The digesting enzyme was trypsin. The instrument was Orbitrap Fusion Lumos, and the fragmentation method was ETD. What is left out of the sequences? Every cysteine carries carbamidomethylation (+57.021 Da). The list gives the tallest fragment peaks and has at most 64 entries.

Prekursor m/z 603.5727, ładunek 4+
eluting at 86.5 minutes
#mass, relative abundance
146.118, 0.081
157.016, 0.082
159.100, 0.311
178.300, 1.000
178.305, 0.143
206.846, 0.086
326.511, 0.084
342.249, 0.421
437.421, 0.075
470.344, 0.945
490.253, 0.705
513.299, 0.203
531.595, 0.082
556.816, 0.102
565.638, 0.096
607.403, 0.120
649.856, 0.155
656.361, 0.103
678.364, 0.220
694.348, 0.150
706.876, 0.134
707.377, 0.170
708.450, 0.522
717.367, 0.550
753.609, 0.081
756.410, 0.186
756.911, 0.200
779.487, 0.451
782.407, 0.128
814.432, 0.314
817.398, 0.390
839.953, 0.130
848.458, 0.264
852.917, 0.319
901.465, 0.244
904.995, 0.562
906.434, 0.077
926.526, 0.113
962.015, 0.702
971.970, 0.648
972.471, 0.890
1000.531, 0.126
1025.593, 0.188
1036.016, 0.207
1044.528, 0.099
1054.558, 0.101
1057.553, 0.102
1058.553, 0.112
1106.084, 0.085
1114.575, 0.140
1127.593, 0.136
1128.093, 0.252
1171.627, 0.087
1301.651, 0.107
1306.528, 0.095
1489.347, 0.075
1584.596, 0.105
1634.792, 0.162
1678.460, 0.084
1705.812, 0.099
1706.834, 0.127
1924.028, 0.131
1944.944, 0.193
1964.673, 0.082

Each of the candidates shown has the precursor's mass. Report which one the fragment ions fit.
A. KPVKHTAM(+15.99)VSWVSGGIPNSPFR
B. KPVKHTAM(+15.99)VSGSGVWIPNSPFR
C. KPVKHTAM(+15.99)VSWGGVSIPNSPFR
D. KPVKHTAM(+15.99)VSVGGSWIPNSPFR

Answer: C

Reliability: 99%
Peaks accounted for: z1 = 159.100, c3 = 342.249, c4 = 470.344, z4 = 490.253, c9^2+ = 513.299, c10^2+ = 556.816, c5 = 607.403, c11^2+ = 649.856, c12^2+ = 678.364, z13^2+ = 694.348, c13^2+ = 706.876, c13^2+ iso1 = 707.377, c6 = 708.450, y6 = 717.367, c14^2+ = 756.410, c14^2+ iso1 = 756.911, c7 = 779.487, z7 = 814.432, z15^2+ = 817.398, z16^2+ = 852.917, z8 = 901.465, c17^2+ = 904.995, c8 = 926.526, c18^2+ = 962.015, z18^2+ = 971.970, z18^2+ iso1 = 972.471, z9 = 1000.531, c9 = 1025.593, z19^2+ = 1036.016, z10 = 1057.553, z10 iso1 = 1058.553, z11 = 1114.575, c21^2+ = 1127.593, c21^2+ iso1 = 1128.093, z15+H = 1634.792